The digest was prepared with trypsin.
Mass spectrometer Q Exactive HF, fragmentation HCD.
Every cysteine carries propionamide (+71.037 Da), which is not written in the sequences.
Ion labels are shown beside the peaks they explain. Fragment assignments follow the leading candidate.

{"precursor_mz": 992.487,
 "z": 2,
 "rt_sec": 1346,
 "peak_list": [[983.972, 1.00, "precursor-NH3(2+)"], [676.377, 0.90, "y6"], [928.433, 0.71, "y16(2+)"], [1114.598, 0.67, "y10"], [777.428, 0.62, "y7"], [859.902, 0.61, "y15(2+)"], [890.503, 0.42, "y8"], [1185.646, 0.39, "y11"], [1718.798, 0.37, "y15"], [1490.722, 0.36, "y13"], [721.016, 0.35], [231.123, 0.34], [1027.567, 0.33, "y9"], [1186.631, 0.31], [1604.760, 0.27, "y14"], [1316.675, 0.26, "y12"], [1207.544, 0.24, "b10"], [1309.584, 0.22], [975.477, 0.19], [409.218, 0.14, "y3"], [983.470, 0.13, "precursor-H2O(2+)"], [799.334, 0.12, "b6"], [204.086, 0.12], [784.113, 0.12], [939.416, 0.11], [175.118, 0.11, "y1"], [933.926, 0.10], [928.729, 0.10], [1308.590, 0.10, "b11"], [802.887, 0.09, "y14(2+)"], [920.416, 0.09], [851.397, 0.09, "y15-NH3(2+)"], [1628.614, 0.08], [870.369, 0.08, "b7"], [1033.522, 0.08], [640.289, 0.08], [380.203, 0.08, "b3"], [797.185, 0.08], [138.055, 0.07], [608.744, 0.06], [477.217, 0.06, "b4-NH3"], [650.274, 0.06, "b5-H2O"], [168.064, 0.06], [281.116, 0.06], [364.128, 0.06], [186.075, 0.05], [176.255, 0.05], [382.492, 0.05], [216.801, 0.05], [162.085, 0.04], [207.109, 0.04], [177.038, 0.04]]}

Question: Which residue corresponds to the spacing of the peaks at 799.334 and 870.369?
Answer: The residue mass of alanine (A) is 71.037, which matches the gap of 71.035.

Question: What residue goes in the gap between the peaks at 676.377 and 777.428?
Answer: Delta = 101.051; match: threonine (T) (residue mass 101.048).

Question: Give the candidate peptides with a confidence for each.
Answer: KHNNCMASHLTPAVYAR, almost certain, 99%